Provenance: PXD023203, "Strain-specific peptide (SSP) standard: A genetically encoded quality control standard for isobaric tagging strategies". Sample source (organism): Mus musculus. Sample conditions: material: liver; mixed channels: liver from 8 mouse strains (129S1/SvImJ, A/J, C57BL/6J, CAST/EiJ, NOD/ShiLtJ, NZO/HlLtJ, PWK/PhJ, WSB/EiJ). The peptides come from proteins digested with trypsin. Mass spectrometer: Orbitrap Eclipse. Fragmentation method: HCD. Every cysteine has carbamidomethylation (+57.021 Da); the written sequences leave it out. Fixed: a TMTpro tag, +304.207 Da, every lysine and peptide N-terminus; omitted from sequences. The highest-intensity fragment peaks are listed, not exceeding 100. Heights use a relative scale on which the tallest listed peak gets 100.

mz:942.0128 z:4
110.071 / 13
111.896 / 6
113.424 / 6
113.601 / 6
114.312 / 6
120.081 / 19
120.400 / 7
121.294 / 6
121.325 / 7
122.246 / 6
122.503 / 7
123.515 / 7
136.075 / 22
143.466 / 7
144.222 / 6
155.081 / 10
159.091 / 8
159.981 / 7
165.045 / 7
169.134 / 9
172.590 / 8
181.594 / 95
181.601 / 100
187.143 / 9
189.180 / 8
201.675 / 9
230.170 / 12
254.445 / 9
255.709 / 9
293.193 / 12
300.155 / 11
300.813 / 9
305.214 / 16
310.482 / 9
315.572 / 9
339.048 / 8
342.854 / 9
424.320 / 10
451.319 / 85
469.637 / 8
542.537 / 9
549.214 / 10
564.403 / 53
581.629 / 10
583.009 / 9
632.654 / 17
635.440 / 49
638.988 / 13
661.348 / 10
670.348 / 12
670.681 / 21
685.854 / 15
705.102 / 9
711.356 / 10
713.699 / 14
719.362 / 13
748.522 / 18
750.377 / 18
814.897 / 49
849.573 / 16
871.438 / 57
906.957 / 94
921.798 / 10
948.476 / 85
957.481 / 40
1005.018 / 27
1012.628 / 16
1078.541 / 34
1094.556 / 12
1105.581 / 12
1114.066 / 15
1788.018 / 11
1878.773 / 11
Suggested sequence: LADLMEQHQEELATIEALDAGAVYTLALK
Match probability: 0.99
Mods: only the fixed ones; Monoisotopic mass: 3764.0203 Da; Explained intensity: 53%; Bond coverage: 15 of 28; Source protein: Cytosolic 10-formyltetrahydrofolate dehydrogenase (Aldh1l1, Q8R0Y6); Residues: 492-520; Species: Mus musculus; Order not fixed by the main ion series: L1-Q7, H8-Q9, I15-E16, L18-V23
Assignments: y1 = 451.319 | y2 = 564.403 | y3 = 635.440 | y4 = 748.522 | y5 = 849.573 | y6 = 1012.628 | b7 = 1105.581 | b9^2+ = 685.854 | b10^2+ = 750.377 | b11^2+ = 814.897 | b12^2+ = 871.438 | b13^2+ = 906.957 | b14^2+ = 957.481 | b16^2+ = 1078.541 | b17^2+ = 1114.066 | b14-18^2+ = 948.476 | b15-18^2+ = 1005.018 | int(ADL) = 300.155 | Imm-H = 110.071 | Imm-Y = 136.075 | whole tag = 305.214